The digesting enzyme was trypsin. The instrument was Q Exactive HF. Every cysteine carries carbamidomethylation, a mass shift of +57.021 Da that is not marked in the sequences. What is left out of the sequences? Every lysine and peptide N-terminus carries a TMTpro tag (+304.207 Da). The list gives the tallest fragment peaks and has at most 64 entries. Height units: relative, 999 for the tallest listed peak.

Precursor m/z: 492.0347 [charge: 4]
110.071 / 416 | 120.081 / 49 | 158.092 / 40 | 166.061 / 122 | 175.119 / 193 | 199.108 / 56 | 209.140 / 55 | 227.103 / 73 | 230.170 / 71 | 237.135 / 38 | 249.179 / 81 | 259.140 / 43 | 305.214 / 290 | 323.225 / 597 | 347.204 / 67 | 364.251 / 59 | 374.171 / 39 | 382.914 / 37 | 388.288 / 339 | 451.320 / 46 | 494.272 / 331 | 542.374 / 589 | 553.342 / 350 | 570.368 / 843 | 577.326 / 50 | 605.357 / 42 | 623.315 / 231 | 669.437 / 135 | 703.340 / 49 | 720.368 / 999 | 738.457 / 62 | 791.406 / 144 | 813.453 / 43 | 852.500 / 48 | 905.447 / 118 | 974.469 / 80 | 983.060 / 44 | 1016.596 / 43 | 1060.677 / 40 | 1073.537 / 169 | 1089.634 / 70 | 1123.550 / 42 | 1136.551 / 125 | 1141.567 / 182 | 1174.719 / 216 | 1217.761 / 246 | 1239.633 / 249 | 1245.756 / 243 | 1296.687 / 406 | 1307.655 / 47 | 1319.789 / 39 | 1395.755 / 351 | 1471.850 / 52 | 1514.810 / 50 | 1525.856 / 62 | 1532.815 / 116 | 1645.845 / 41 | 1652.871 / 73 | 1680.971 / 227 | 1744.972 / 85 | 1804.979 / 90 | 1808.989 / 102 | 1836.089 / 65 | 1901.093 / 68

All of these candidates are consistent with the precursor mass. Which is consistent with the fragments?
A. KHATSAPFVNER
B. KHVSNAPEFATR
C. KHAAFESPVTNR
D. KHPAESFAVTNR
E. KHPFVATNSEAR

B - KHVSNAPEFATR. Matched b and y ions per candidate: 2 for A, 11 for B, 1 for C, 1 for D and 2 for E.

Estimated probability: 0.99
What each peak is: Imm-H at 110.071, Imm-F at 120.081, y1-NH3 at 158.092, y1 at 175.119, y2-NH3 at 259.140, tag ion at 305.214, y3 at 347.204, internal-PEF at 374.171, y4 at 494.272, y5 at 623.315, y6-NH3 at 703.340, y6 at 720.368, y7 at 791.406, y8 at 905.447, y9-H2O at 974.469, p++ at 983.060, b4 at 1060.677, y10-H2O at 1073.537, b5 at 1174.719, a6 at 1217.761, b6 at 1245.756, b8 at 1471.850